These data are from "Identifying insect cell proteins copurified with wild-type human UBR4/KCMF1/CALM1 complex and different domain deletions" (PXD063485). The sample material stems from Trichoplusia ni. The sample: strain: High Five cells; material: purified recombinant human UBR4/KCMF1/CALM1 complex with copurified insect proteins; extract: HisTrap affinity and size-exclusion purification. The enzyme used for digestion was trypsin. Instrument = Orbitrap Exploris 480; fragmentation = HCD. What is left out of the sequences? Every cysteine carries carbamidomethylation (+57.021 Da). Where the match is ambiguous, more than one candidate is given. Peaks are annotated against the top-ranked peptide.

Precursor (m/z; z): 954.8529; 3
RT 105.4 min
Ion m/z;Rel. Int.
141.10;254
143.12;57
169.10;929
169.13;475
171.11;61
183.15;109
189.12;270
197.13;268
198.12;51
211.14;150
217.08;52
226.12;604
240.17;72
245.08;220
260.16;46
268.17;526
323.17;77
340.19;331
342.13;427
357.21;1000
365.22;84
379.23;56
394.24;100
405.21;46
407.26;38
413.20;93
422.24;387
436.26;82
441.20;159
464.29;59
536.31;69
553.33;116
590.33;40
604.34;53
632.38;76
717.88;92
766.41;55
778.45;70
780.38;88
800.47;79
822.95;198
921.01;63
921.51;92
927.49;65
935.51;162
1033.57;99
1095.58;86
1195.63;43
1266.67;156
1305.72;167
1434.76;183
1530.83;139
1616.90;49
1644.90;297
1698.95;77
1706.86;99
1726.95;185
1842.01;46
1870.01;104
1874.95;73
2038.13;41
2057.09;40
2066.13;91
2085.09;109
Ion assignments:
y4: 357.21
VPA internal: 268.17
b3: 342.13
PQPV internal: 422.24
PLE internal: 340.19
y2: 189.12
b2: 245.08
b4: 441.20
y6: 553.33
b20: 2085.09
b16: 1706.86
y21-NH3++: 1033.57
a4: 413.20
y21-NH3: 2066.13
b7: 780.38
PVPA internal: 365.22
PLPQ internal: 436.26
PQP internal: 323.17
PLPQPV internal: 632.38
b18: 1874.95
y8: 778.45
PVPLE internal: 536.31
y2-H2O: 171.11
PVPAV internal: 464.29
PAPL internal: 379.23
a2: 217.08
y3: 260.16
a20: 2057.09
PQPVPA internal: 590.33
PVPL internal: 407.26
Match: DEPVPLEPTSDVRSLAPAPLPQPVPAVA - strong, 90%
Modified residues: none
Monoisotopic mass: 2861.5175 Da
Matched intensity: 47%
Backbone bonds with an ion: 11 of 27
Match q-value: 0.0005
Order not shown by the fragments: D1-E2, P5-E7, P8-A16, P17-A18, P19-L20, P21-Q22, P23-V24, V27-A28